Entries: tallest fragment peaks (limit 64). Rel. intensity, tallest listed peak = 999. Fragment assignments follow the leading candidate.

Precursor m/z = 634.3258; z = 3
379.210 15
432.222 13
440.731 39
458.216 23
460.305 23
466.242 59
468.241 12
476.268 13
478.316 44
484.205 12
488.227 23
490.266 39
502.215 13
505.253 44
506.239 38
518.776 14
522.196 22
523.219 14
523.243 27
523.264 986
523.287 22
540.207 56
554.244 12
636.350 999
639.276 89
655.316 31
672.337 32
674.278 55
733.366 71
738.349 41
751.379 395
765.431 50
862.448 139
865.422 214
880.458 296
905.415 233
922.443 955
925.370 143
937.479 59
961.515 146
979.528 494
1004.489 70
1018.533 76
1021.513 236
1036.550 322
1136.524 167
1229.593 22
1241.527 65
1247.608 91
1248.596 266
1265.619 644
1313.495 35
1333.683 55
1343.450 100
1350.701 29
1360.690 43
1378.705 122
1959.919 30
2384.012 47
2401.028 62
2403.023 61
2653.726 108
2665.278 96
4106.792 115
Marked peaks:
379.210	y3
466.242	y4
523.264	y5
636.350	y6
751.379	y7
865.422	y8
922.443	y9
1021.513	y10
478.316	b4
765.431	b7
880.458	b8
440.731	b8²⁺
979.528	b9
490.266	b9²⁺
1036.550	b10
518.776	b10²⁺
1265.619	b12
1378.705	b13
505.253	y5-H2O
506.239	y5-NH3
733.366	y7-H2O
905.415	y9-NH3
1004.489	y10-NH3
460.305	b4-H2O
862.448	b8-H2O
432.222	b8-NH3²⁺
961.515	b9-H2O
1018.533	b10-H2O
1247.608	b12-H2O
1248.596	b12-NH3
1360.690	b13-H2O
1350.701	a13
Likeliest peptide: KLVHGTEDVGNDIGSGFR
How sure: confident
Modified residues: none; Elemental formula: C81H129N25O28; Calculated mass: 1899.9439 Da; Protein match: Lipoprotein (CD630_14860, Q18C05); Taxon: Clostridioides difficile; Precursor neutral mass: 1899.956 Da; Peptide ends: one end was not made by the enzyme

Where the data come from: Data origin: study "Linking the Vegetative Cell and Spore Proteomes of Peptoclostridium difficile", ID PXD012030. The sample comes from Clostridioides difficile 630. The sample: strain: 630; method: 15N metabolic labelling; ZIC-HILIC fractionation; nanoLC FT-ICR MS/MS. Proteins were digested with trypsin.